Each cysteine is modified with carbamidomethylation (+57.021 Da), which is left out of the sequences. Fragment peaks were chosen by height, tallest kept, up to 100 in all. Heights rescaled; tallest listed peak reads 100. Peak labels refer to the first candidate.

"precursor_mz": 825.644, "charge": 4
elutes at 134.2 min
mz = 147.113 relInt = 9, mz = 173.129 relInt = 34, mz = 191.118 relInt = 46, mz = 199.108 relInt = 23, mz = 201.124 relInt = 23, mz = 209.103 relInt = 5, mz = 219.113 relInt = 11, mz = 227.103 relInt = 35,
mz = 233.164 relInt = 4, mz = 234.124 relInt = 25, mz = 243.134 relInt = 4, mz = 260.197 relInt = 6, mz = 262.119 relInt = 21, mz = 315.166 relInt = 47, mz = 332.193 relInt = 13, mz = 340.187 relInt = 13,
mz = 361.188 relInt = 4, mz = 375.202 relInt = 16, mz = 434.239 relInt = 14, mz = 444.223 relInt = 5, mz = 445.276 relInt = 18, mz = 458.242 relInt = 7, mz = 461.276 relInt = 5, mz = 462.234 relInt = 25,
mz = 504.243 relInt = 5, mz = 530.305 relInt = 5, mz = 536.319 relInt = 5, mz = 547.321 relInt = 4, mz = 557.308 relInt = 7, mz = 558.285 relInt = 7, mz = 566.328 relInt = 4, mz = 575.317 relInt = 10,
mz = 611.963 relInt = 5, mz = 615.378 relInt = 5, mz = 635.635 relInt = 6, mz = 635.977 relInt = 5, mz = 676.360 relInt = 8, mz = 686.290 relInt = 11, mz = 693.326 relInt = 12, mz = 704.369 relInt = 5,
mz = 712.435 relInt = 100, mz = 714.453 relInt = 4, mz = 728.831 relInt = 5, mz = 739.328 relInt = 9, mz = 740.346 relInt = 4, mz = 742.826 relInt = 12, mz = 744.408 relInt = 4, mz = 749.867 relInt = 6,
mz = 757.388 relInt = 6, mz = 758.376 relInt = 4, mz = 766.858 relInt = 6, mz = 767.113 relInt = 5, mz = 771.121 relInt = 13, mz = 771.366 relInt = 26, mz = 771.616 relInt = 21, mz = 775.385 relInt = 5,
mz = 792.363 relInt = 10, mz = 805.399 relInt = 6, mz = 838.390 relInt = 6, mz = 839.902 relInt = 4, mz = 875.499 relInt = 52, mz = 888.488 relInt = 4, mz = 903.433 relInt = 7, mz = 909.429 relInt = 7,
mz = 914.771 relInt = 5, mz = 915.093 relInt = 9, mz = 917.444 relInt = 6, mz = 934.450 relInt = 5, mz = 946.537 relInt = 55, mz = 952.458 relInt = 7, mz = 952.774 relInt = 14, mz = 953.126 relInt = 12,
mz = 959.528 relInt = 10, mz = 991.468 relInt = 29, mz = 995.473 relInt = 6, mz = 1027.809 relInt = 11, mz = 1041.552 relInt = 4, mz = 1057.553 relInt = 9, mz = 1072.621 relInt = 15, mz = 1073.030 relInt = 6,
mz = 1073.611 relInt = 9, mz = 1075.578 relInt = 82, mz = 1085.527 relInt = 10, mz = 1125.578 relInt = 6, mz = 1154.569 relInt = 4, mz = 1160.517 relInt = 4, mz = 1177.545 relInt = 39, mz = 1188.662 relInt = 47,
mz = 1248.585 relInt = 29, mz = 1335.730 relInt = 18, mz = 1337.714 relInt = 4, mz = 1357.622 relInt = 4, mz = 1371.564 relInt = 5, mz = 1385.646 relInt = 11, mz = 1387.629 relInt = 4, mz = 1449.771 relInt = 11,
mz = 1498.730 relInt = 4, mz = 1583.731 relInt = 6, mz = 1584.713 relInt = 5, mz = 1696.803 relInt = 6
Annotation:
mz,ion
147.113,y1
260.197,y2
461.276,y4
575.317,y5
676.360,y6
805.399,y7
934.450,y8
991.468,y9
1177.545,y10
1248.585,y11
1385.646,y12
693.326,y12^2
1498.730,y13
749.867,y13^2
1085.527,y20^2
914.771,y24^3
952.458,y25^3
995.473,y26^3
1027.809,y27^3
219.113,b2
558.285,b5
557.308,y5-H2O
1160.517,y10-NH3
728.831,b13-H2O^2
191.118,a2
315.166,internal-SNL
340.187,internal-PEL
Candidates: {"AFPELFQCHGTADDLVLHAWGEETNSNLK": "almost certain, 99%"}
Modifications: only the fixed ones; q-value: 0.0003; Measured neutral mass: 3298.547 Da

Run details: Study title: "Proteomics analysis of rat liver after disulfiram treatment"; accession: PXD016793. The sample material stems from Rattus norvegicus. Proteins were digested with trypsin. The fragmentation method was HCD, and the measurements were made on Q Exactive.